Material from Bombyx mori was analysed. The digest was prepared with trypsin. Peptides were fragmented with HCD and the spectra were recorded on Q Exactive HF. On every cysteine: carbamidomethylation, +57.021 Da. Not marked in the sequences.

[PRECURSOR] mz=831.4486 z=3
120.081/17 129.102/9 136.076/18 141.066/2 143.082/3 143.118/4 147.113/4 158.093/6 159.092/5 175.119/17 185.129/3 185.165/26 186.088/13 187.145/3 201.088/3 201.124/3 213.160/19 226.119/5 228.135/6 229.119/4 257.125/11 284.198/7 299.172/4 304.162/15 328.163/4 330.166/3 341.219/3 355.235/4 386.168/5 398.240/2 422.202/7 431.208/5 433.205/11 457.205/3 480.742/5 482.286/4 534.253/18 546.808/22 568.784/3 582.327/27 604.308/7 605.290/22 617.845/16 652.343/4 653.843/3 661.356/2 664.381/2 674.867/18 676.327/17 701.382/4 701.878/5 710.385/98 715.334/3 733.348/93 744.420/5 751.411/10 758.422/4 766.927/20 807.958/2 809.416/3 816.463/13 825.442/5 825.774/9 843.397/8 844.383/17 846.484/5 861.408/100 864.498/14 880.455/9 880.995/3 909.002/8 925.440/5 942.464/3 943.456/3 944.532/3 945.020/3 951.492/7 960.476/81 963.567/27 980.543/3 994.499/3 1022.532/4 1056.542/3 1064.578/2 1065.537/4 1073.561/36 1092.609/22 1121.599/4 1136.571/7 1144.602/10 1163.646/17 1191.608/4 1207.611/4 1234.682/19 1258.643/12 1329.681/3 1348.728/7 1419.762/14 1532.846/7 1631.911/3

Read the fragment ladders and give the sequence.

A precursor at m/z 831.4486 with charge 3+ means a neutral mass of 2491.324 Da.

y series, read from the C-terminus, beginning at water plus a proton (19.018):
y1 175.119: +156.101 = R
y2 304.162: +129.043 = E
y3 433.205: +129.043 = E
y4 534.253: +101.048 = T
y5 605.290: +71.037 = A
y6 676.327: +71.037 = A
y7 733.348: +57.021 = G
y8 861.408: +128.060 = Q
y9 960.476: +99.068 = V
y10 1073.561: +113.085 = L/I
y11 1144.602: +71.041 = A
y12 1258.643: +114.041 = N
y13 1329.681: +71.038 = A
Taking the last y ion from MH+ leaves 1162.65 = a gap (residues unknown)

b series, reading in from the N-terminus, initial value a proton (1.007):
b2 213.160: +212.153 = a gap that could be L/I + V
b3 284.198: +71.038 = A
b4 355.235: +71.037 = A
b? 664.381: +309.146 = a gap (residues unknown)
b? 751.411: +87.030 = S
b? 864.498: +113.087 = L/I
b? 963.567: +99.069 = V
b? 1092.609: +129.042 = E
b? 1163.646: +71.037 = A
b? 1234.682: +71.036 = A
b? 1348.728: +114.046 = N
b? 1419.762: +71.034 = A
b? 1532.846: +113.084 = L/I
b? 1631.911: +99.065 = V

Together the steps give [212.153]AA[309.146]SLVEAANALVQGAATEER, with each open stretch written as its mass. Mass does not tell L from I, so L stands for either.

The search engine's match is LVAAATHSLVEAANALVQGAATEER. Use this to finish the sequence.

212.153 = LV (calculated 212.152)
309.146 = ATH (calculated 309.144)
Calculated mass 2491.303 Da; observed 2491.324 Da.

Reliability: very high, 99%
Peak assignments: 175.119 [y1 +R] | 304.162 [y2 +E] | 433.205 [y3 +E] | 534.253 [y4 +T] | 605.290 [y5 +A] | 676.327 [y6 +A] | 733.348 [y7 +G] | 861.408 [y8 +Q] | 431.208 [y8^2+] | 960.476 [y9 +V] | 480.742 [y9^2+] | 1073.561 [y10 +L] | 1144.602 [y11 +A] | 1258.643 [y12 +N] | 1329.681 [y13 +A] | 213.160 [b2 +LV] | 284.198 [b3 +A] | 355.235 [b4 +A] | 664.381 [b7 +ATH] | 751.411 [b8 +S] | 864.498 [b9 +L] | 963.567 [b10 +V] | 482.286 [b10^2+] | 1092.609 [b11 +E] | 546.808 [b11^2+] | 1163.646 [b12 +A] | 582.327 [b12^2+] | 1234.682 [b13 +A] | 617.845 [b13^2+] | 1348.728 [b14 +N] | 674.867 [b14^2+] | 1419.762 [b15 +A] | 710.385 [b15^2+] | 1532.846 [b16 +L] | 766.927 [b16^2+] | 1631.911 [b17 +V] | 816.463 [b17^2+] | 909.002 [b19^2+ +QG] | 158.093 [y1-NH3] | 715.334 [y7-H2O] | 843.397 [y8-H2O] | 844.383 [y8-NH3] | 422.202 [y8-H2O^2+] | 942.464 [y9-H2O] | 943.456 [y9-NH3] | 1056.542 [y10-NH3] | 846.484 [b9-H2O] | 701.382 [b15-H2O^2+] | 701.878 [b15-NH3^2+] | 185.165 [a2] | 825.442 [parent-H2O^3+] | 825.774 [parent-NH3^3+] | 143.082 [internal AA] | 185.129 [internal AL] | 186.088 [internal AN] | 201.088 [internal EA] | 201.124 [internal SL] | 228.135 [internal VQ] | 229.119 [internal VE] | 257.125 [internal AAN] | 299.172 [internal NAL] | 328.163 [internal AANA] | 341.219 [internal LVQ] | 386.168 [internal EAAN] | 398.240 [internal NALV]